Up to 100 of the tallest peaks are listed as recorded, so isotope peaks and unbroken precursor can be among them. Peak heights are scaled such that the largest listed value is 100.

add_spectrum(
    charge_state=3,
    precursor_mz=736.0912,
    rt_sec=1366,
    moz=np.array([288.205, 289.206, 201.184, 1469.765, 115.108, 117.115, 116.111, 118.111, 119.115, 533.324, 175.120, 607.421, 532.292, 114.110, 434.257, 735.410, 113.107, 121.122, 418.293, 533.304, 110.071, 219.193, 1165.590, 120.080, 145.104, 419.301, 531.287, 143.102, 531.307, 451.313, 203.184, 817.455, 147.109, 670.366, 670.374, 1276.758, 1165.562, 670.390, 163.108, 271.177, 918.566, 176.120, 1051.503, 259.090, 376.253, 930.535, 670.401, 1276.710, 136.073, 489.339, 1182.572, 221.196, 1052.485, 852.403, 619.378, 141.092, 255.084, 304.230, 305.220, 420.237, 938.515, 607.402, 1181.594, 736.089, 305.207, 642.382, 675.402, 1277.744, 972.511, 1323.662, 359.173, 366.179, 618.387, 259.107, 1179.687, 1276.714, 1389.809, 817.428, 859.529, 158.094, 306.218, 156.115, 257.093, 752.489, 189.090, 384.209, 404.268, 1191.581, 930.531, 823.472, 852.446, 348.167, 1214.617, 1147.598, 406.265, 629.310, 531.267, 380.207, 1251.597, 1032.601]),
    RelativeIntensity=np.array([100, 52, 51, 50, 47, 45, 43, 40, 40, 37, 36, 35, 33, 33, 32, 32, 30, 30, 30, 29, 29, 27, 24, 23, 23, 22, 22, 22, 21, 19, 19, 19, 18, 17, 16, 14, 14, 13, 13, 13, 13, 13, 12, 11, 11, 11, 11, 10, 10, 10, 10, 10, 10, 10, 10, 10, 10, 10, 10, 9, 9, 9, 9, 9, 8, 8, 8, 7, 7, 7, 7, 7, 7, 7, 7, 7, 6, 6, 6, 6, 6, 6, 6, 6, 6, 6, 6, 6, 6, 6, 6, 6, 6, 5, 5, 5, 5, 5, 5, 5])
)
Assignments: 110.071 imm. H, 113.107 reporter ion, 114.110 reporter ion, 115.108 reporter ion, 116.111 reporter ion, 117.115 reporter ion, 118.111 reporter ion, 119.115 reporter ion, 121.122 reporter ion, 158.094 y1-NH3, 175.120 y1, 359.173 int PFN, 406.265 a1, 434.257 b1, 533.324 b2, 607.421 y2, 642.382 a3, 670.390 b3, 736.089 prec^3, 817.455 b4, 918.566 y5, 930.535 b5, 1032.601 y6, 1179.687 y7, 1276.714 y8, 1389.809 y9
Shortlist:
1) (+304.21)-EVHFLPFNPVDK(+304.21)R [99%]
Molecular formula: C89[13C]14H160N26[15N]2O25
Monoisotopic mass: 2205.2520 Da
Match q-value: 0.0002

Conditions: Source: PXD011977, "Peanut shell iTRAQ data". The biological source of the sample is Arachis hypogaea. Experimental condition: run type: fraction series; material: shell; extract: high-pH reversed-phase peptide fraction; itraq channels: mixed treatment conditions. Protein cleavage by trypsin. Measurements were performed with TripleTOF 5600 as the instrument.